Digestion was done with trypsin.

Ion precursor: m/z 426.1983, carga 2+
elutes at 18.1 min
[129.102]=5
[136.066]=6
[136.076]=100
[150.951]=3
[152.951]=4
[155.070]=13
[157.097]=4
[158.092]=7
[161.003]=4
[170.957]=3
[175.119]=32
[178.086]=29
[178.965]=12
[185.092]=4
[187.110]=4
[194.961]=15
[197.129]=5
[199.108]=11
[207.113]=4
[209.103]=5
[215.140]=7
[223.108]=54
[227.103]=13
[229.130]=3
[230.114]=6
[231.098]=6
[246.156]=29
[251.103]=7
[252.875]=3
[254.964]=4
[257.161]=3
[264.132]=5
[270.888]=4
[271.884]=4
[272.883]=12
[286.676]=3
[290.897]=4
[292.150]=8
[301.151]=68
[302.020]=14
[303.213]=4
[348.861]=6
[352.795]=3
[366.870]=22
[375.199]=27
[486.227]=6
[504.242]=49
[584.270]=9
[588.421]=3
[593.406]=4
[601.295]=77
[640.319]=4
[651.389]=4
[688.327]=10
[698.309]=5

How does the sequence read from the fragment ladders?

The 2+ precursor ion, m/z 426.1983, has neutral mass 850.382 Da.

y series (read from the C-terminus; start 19.018, water plus a proton):
y1 175.119: +156.101 = R
y2 246.156: +71.037 = A
y3 375.199: +129.043 = E
y4 504.242: +129.043 = E
y5 601.295: +97.053 = P
y6 688.327: +87.032 = S
Final y -> MH+: 163.06 = Y

The match is YSPEEAR (calculated mass 850.382 Da).

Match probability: 0.99
Matched peaks:
136.076: immonium Y
157.097: internal-SP-CO
158.092: y1-NH3
175.119: y1
185.092: internal-SP
199.108: internal-PE-CO
223.108: a2
227.103: internal-PE
229.130: y2-NH3
246.156: y2
251.103: b2
301.151: y5 2+
375.199: y3
486.227: y4-H2O
504.242: y4
584.270: y5-NH3
601.295: y5
688.327: y6